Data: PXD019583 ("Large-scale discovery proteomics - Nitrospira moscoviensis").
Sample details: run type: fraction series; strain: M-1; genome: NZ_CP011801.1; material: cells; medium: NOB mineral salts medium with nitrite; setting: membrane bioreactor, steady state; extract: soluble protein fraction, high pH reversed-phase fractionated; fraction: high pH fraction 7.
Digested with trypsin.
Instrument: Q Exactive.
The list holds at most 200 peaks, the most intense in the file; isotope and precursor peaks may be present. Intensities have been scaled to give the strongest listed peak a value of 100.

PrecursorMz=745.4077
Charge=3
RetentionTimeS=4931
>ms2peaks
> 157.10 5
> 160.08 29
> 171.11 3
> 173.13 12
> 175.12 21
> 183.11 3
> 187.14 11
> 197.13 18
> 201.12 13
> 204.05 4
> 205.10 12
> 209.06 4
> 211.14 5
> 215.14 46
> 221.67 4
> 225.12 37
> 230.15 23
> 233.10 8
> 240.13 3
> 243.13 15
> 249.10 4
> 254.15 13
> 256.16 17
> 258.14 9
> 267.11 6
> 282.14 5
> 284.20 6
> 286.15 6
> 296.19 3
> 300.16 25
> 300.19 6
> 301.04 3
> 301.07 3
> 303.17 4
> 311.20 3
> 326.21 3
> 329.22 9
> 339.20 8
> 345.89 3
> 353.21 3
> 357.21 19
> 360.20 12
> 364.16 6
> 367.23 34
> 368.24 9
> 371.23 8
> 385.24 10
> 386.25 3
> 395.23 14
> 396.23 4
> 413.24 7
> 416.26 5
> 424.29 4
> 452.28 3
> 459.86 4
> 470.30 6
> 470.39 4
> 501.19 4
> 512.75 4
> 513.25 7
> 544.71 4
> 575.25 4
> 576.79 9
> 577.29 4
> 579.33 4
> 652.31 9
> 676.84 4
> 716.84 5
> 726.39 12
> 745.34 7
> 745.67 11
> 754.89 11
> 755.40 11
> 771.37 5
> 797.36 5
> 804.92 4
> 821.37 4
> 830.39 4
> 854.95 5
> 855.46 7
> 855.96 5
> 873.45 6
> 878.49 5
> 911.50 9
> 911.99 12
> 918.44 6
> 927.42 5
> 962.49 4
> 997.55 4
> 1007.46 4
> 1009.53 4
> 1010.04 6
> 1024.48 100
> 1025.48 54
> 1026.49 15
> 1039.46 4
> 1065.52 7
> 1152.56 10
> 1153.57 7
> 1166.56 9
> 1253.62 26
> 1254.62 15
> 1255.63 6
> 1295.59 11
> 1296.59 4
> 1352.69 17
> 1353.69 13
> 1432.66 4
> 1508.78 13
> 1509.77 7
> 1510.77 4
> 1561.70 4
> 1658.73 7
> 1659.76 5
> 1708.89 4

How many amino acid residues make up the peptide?
Residue count: 20.

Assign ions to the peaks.
- VG internal, 157.10
- LG internal, 171.11
- TV-CO internal, 173.13
- y1, 175.12
- TV-H2O internal, 183.11
- TV internal, 201.12
- a2, 215.14
- b2-H2O, 225.12
- TK internal, 230.15
- TVG-H2O internal, 240.13
- b2, 243.13
- VGV internal, 256.16
- TVG internal, 258.14
- b3-H2O, 282.14
- LGI internal, 284.20
- y2-NH3, 286.15
- b3, 300.16
- y2, 303.17
- VTK internal, 329.22
- TVGV internal, 357.21
- y3, 360.20
- LTVG internal, 371.23
- a4, 385.24
- a4 M+1, 386.25
- b4-H2O, 395.23
- b4-H2O M+1, 396.23
- b4, 413.24
- y8++, 512.75
- y9++, 576.79
- y5, 652.31
- y11++, 676.84
- y12++, 726.39
- y13++, 754.89
- y13++ M+1, 755.40
- y15++, 854.95
- y16++, 911.50
- y16++ M+1, 911.99
- y7, 927.42
- y8-NH3, 1007.46
- y8, 1024.48
- y8 M+1, 1025.48
- y8 M+2, 1026.49
- y9, 1152.56
- y9 M+1, 1153.57
- y10, 1253.62
- y10 M+1, 1254.62
- y10 M+2, 1255.63
- y11, 1352.69
- y11 M+1, 1353.69
- y13, 1508.78
- y13 M+1, 1509.77
- y13 M+2, 1510.77
- y15, 1708.89

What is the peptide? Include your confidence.
ELGILTVGVVTKPFQYEGQR, probability 99%